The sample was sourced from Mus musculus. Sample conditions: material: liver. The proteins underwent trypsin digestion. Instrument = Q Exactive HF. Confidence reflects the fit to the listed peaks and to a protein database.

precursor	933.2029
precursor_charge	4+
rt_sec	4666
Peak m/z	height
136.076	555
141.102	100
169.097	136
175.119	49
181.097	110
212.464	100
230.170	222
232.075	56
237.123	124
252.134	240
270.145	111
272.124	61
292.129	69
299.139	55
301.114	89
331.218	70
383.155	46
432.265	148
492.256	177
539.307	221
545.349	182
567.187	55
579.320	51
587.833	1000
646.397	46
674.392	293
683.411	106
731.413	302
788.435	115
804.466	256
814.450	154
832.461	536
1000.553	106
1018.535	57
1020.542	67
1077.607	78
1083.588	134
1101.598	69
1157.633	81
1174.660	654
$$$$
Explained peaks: 136.076 is imm. Y, 141.102 is int PA-CO, 169.097 is int PA, 175.119 is y1, 230.170 is tag ion, 232.075 is int C[+57.0215]A, 252.134 is int TPA-H2O, 270.145 is int TPA, 272.124 is int GDV, 292.129 is int YQ, 301.114 is int QGD, 331.218 is b1, 432.265 is b2, 492.256 is y4, 539.307 is y7^2, 545.349 is b3, 579.320 is y8-NH3^2, 587.833 is y8^2, 646.397 is a4, 674.392 is b4, 683.411 is int PPMK[+229.1629], 731.413 is b5, 804.466 is a6, 814.450 is b6-H2O, 832.461 is b6, 1000.553 is b8, 1077.607 is y7, 1083.588 is b9-H2O, 1101.598 is b9, 1157.633 is y8-NH3, 1174.660 is y8
Sequence: [+229.1629]-TTLEGTPATYQGDVYYC[+57.0215]AGYDPPMK[+229.1629]PYGR
Match probability: 0.90
Modifications: a TMT 6/10/11-plex tag on the N-terminus, carbamidomethylation on C17 and a TMT 6/10/11-plex tag on K25; Molecular formula: C162[13C]8H251N37[15N]2O51S2; Explained intensity: 90%; Protein's organism: Mus musculus; Observed mass: 3728.782 Da